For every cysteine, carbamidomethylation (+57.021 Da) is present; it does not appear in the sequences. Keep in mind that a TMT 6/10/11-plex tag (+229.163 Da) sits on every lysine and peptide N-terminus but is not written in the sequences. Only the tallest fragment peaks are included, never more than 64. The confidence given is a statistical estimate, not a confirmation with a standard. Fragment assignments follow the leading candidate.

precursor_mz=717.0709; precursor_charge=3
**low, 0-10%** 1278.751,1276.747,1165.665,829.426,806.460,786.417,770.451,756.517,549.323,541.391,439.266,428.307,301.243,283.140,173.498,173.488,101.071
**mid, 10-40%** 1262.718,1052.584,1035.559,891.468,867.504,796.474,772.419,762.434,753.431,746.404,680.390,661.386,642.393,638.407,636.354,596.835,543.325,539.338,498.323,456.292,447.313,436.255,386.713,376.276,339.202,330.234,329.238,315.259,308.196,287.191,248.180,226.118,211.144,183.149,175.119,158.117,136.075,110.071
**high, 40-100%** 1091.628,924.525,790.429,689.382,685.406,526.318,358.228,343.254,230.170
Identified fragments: 101.071: immonium Q | 136.075: immonium Y | 175.119: y1 | 183.149: internal PL-28 | 211.144: internal PL | 226.118: internal PQ | 230.170: whole tag | 283.140: internal QGP | 287.191: b1 | 308.196: internal PPL | 330.234: a2 | 339.202: internal PLQ | 358.228: b2 | 436.255: internal PPLQ | 439.266: y4-17 | 456.292: y4 | 498.323: a4 | 526.318: b4 | 543.325: y5 | 642.393: y6 | 661.386: a5 | 680.390: y13^2 | 689.382: b5 | 753.431: y7-17 | 762.434: a6 | 770.451: y7 | 772.419: b6-18 | 790.429: b6 | 867.504: y8 | 924.525: y9 | 1035.559: y10-17 | 1052.584: y10 | 1165.665: y11 | 1262.718: y12
Assignment: GAPAYTPPLQGPQVSPLAR, firm
PTMs: only the fixed ones | Elemental formula: C95[13C]4H158N25[15N]O27 | Calculated mass: 2148.1894 Da | Cleavages seen: 15 of 18

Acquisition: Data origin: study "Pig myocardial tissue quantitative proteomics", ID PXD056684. Sample from Sus scrofa domesticus. Digestion of the proteins employed trypsin. Run on Orbitrap Fusion, fragmented with HCD.